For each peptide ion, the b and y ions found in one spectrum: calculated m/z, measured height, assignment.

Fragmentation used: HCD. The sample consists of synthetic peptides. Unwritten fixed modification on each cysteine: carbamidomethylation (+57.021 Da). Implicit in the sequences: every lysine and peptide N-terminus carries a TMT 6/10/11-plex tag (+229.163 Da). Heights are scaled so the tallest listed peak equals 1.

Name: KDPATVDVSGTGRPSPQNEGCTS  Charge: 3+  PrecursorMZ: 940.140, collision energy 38
207.098;0.060 <y2>,
294.218;0.030 <b1^2+>,
351.731;1.000 <b2^2+>,
367.128;0.020 <y3>,
400.258;0.030 <b3^2+>,
435.776;0.120 <b4^2+>,
486.300;0.130 <b5^2+>,
535.834;0.070 <b6^2+>,
587.428;0.050 <b1>,
593.348;0.640 <b7^2+>,
642.882;0.090 <b8^2+>,
686.398;0.040 <b9^2+>,
702.455;0.200 <b2>,
714.909;0.020 <b10^2+>,
765.432;0.010 <b11^2+>,
870.545;0.020 <b4>,
871.994;0.050 <b13^2+>,
892.346;0.030 <y8>,
964.036;0.020 <b15^2+>,
971.593;0.010 <b5>,
1076.592;0.010 <b17^2+>,
1133.613;0.020 <b18^2+>,
1185.688;0.060 <b7>,
1198.135;0.020 <b19^2+>,
1226.645;0.020 <b20^2+>,
1289.554;0.020 <y12>,
1447.623;0.020 <y14>,
1534.655;0.040 <y15>,
1633.724;0.020 <y16>

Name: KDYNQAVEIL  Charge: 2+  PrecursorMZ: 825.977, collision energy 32
132.102;0.040 <y1>,
245.186;0.050 <y2>,
554.314;0.620 <b5^2+>,
587.428;0.030 <b1>,
589.832;1.000 <b6^2+>,
639.366;0.580 <b7^2+>,
702.455;0.080 <b2>,
703.888;0.920 <b8^2+>,
760.430;0.100 <b9^2+>,
865.518;0.020 <b3>,
979.561;0.060 <b4>,
1107.620;0.060 <b5>,
1178.657;0.070 <b6>,
1277.725;0.030 <b7>,
1406.768;0.040 <b8>

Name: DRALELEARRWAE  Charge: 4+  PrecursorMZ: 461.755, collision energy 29
148.060;0.070 <y1>,
219.098;0.020 <y2>,
251.153;0.070 <b2^2+>,
345.197;0.050 <b1>,
394.712;1.000 <y6^2+>,
407.735;0.180 <b5^2+>,
464.277;0.120 <b6^2+>,
480.614;0.040 <b10^3+>,
500.607;0.100 <y12^3+>,
515.775;0.110 <y8^2+>,
528.798;0.740 <b7^2+>,
580.296;0.130 <y9^2+>,
636.838;0.060 <y10^2+>,
672.357;0.060 <y11^2+>

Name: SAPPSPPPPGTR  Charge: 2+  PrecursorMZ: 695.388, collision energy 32
175.119;0.090 <y1>,
317.202;0.280 <b1>,
361.203;0.050 <y7^2+>,
388.239;0.990 <b2>,
430.241;0.030 <y4>,
453.246;0.020 <y9^2+>,
485.292;0.100 <b3>,
501.772;0.560 <y10^2+>,
527.294;0.060 <y5>,
624.346;0.070 <y6>,
669.377;0.350 <b5>,
721.399;0.310 <y7>,
766.430;0.020 <b6>,
808.431;0.060 <y8>,
863.482;0.030 <b7>,
905.484;0.230 <y9>,
1002.537;1.000 <y10>,
1073.574;0.200 <y11>,
1215.657;0.030 <b11>

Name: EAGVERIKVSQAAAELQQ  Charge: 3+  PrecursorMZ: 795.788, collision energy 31
147.076;0.060 <y1>,
275.135;0.100 <y2>,
359.213;0.060 <b1>,
388.219;0.020 <y3>,
430.250;0.020 <b2>,
671.416;0.020 <b8^2+>,
715.382;0.040 <b5>,
720.951;0.040 <b9^2+>,
764.467;0.180 <b10^2+>,
828.496;0.080 <b11^2+>,
864.014;0.160 <b12^2+>,
899.533;0.280 <b13^2+>,
935.052;0.320 <b14^2+>,
978.557;0.040 <y16^2+>,
999.573;1.000 <b15^2+>,
1014.076;0.020 <y17^2+>,
1056.115;0.340 <b16^2+>,
1120.144;0.100 <b17^2+>

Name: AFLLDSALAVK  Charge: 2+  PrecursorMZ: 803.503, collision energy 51
301.207;1.000 <b1>,
376.276;0.220 <y1>,
448.276;0.640 <b2>,
475.344;0.080 <y2>,
546.381;0.050 <y3>,
561.360;0.240 <b3>,
659.465;0.010 <y4>,
674.444;0.070 <b4>,
789.471;0.200 <b5>,
876.503;0.070 <b6>,
947.540;0.020 <b7>

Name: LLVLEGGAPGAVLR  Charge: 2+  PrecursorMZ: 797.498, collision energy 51
175.119;0.450 <y1>,
288.203;0.060 <y2>,
343.254;1.000 <b1>,
387.271;0.020 <y3>,
456.338;0.620 <b2>,
458.309;0.030 <y4>,
515.330;0.020 <y5>,
555.407;0.380 <b3>,
612.383;0.080 <y6>,
668.491;0.150 <b4>,
683.420;0.020 <y7>,
740.441;0.010 <y8>,
797.463;0.060 <y9>,
854.555;0.050 <b6>,
911.576;0.080 <b7>,
926.505;0.020 <y10>,
982.613;0.020 <b8>,
1039.589;0.010 <y11>

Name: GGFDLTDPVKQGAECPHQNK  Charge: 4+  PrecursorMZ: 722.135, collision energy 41
287.192;0.070 <b1>,
344.213;0.070 <b2>,
376.276;0.370 <y1>,
378.222;0.280 <y4^2+>,
426.748;0.170 <y5^2+>,
490.319;0.660 <y2>,
491.282;0.100 <b3>,
506.763;0.020 <y6^2+>,
606.308;1.000 <b4>,
618.377;0.620 <y3>,
651.024;0.200 <y13^3+>,
719.393;0.220 <b5>,
744.927;0.150 <b10^2+>,
755.436;0.270 <y4>,
756.721;0.030 <b17^3+>,
808.956;0.060 <b11^2+>,
820.440;0.120 <b6>,
837.467;0.090 <b12^2+>,
852.489;0.230 <y5>,
872.985;0.080 <b13^2+>,
877.972;0.040 <y11^2+>,
935.467;0.870 <b7>,
937.507;0.180 <b14^2+>,
976.033;0.030 <y13^2+>,
1012.520;0.040 <y6>,
1017.522;0.080 <b15^2+>,
1032.520;0.040 <b8>,
1131.588;0.050 <b9>,
1269.621;0.030 <y9>

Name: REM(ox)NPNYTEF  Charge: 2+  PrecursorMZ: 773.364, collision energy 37
166.086;0.377 <y1>,
295.129;0.076 <y2>,
386.271;0.189 <b1>,
396.177;0.057 <y3>,
437.226;0.132 <b5^2+>,
494.248;1.000 <b6^2+>,
515.314;0.151 <b2>,
575.779;0.377 <b7^2+>,
626.303;0.189 <b8^2+>,
662.349;0.076 <b3>,
690.824;0.132 <b9^2+>,
770.336;0.094 <y6>,
776.392;0.208 <b4>,
987.488;0.264 <b6>,
1150.551;0.038 <b7>

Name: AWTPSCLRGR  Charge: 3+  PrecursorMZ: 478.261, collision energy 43
175.119;0.470 <y1>,
232.140;0.340 <y2>,
251.166;0.090 <y4^2+>,
301.207;1.000 <b1>,
331.182;0.070 <y5^2+>,
374.698;0.030 <y6^2+>,
388.242;0.040 <y3>,
423.224;0.470 <y7^2+>,
473.748;0.170 <y8^2+>,
487.287;0.800 <b2>,
501.326;0.030 <y4>,
566.788;0.150 <y9^2+>,
588.334;0.720 <b3>,
601.321;0.090 <b8^2+>,
661.356;0.060 <y5>,
748.388;0.070 <y6>,
772.419;0.050 <b5>,
845.441;0.250 <y7>,
946.489;0.050 <y8>

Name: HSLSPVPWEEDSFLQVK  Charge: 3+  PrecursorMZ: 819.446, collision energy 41
227.634;0.020 <b2^2+>,
327.692;0.090 <b4^2+>,
367.229;0.420 <b1>,
376.219;0.120 <b5^2+>,
376.276;1.000 <y1>,
425.753;0.070 <b6^2+>,
454.261;0.510 <b2>,
474.279;0.040 <b7^2+>,
475.344;0.680 <y2>,
567.345;0.410 <b3>,
603.403;0.480 <y3>,
631.840;0.020 <b9^2+>,
654.377;0.800 <b4>,
696.361;0.010 <b10^2+>,
716.487;0.330 <y4>,
751.430;0.170 <b5>,
850.498;0.750 <b6>,
863.555;0.080 <y5>,
950.587;0.080 <y6>,
1065.614;0.040 <y7>,
1133.630;0.020 <b8>,
1194.657;0.030 <y8>,
1262.673;0.010 <b9>,
1323.699;0.020 <y9>

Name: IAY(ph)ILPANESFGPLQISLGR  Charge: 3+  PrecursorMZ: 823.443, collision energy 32
175.119;0.040 <y1>,
232.140;0.100 <y2>,
343.254;0.040 <b1>,
345.224;0.040 <y3>,
414.291;0.030 <b2>,
432.257;0.200 <y4>,
442.272;0.100 <y8^2+>,
470.782;0.050 <y9^2+>,
545.341;0.110 <y5>,
657.321;0.120 <b3>,
673.399;0.100 <y6>,
770.405;0.240 <b4>,
793.420;0.050 <y15^2+>,
883.489;1.000 <b5>,
940.557;0.380 <y9>,
1051.579;0.120 <b7>,
1087.626;0.160 <y10>,
1174.658;0.190 <y11>,
1303.700;0.050 <y12>,
1585.833;0.050 <y15>

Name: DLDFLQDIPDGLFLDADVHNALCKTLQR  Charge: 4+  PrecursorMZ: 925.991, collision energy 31
175.119;0.071 <y1>,
458.281;0.014 <b2>,
573.308;0.129 <b3>,
666.885;0.043 <y9^2+>,
720.377;0.529 <b4>,
735.414;0.071 <y10^2+>,
767.418;0.057 <y18^3+>,
784.948;0.129 <y11^2+>,
833.461;0.414 <b5>,
838.111;0.471 <y20^3+>,
842.462;0.057 <y12^2+>,
877.980;0.157 <y13^2+>,
935.494;0.229 <y14^2+>,
961.519;0.100 <b6>,
992.036;0.229 <y15^2+>,
1034.598;0.043 <y6>,
1065.570;0.243 <y16^2+>,
1076.546;0.872 <b7>,
1122.112;0.043 <y17^2+>,
1150.623;0.186 <y18^2+>,
1189.630;0.457 <b8>,
1208.136;0.114 <y19^2+>,
1256.663;1.000 <y20^2+>,
1313.205;0.029 <y21^2+>,
1332.762;0.043 <y9>,
1370.718;0.029 <y22^2+>,
1568.889;0.029 <y11>

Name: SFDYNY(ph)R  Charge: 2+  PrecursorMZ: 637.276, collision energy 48
175.119;1.000 <y1>,
317.202;0.380 <b1>,
418.149;0.200 <y2>,
464.271;0.140 <b2>,
532.192;0.080 <y3>,
579.298;0.980 <b3>,
695.255;0.340 <y4>,
742.361;0.090 <b4>,
810.282;0.040 <y5>,
856.404;0.050 <b5>